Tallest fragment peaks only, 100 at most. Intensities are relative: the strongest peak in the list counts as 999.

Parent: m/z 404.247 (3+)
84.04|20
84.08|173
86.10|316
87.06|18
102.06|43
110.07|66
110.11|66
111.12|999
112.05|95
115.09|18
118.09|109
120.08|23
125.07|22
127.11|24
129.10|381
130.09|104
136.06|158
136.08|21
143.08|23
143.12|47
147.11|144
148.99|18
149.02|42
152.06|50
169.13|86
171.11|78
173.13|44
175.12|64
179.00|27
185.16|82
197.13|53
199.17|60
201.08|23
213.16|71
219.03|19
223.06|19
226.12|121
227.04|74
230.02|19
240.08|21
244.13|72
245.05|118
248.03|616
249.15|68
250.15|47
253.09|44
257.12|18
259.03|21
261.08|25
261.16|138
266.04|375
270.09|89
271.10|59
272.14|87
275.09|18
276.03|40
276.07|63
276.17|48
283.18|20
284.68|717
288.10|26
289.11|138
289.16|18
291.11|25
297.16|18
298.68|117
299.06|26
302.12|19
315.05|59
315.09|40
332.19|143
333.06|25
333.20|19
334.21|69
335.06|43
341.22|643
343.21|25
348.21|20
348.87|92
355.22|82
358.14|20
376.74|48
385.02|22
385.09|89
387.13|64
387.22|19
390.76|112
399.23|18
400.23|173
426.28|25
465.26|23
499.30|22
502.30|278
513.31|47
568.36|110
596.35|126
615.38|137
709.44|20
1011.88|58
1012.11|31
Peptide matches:
* RDKPVIVAANK | confident, 99%
PTMs: none; Elemental formula: C53H95N17O15; Theoretical neutral mass: 1209.7194 Da; Matched intensity: 28%; Bond coverage: 8 of 10; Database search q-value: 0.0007; Source protein: GTPase Der (der, A0A0H3CA55); Organism: Caulobacter vibrioides
Peak annotations:
ion	m/z
imm(K-NH3)	84.08
imm(L/I)	86.10
imm(N)	87.06
y1-H2O	129.10
y1-NH3	130.09
y1	147.11
y2-NH3	244.13
b4++	249.15
AAN internal	257.12
y2	261.16
b2	272.14
b5++	298.68
y3	332.19
b6++	355.22
b3	400.23
y5	502.30
a5	568.36
b5	596.35
y6	615.38
b6	709.44

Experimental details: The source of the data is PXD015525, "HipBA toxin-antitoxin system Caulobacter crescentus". Origin (species): Caulobacter vibrioides NA1000. Conditions of this sample: strain: NA1000; material: cells; genotype: wild type; time: exponential phase; medium: PYE; extract: SCX fraction, IMAC phosphopeptide enrichment. The peptides result from digestion with trypsin. Fragmentation by HCD; spectra measured on Q Exactive.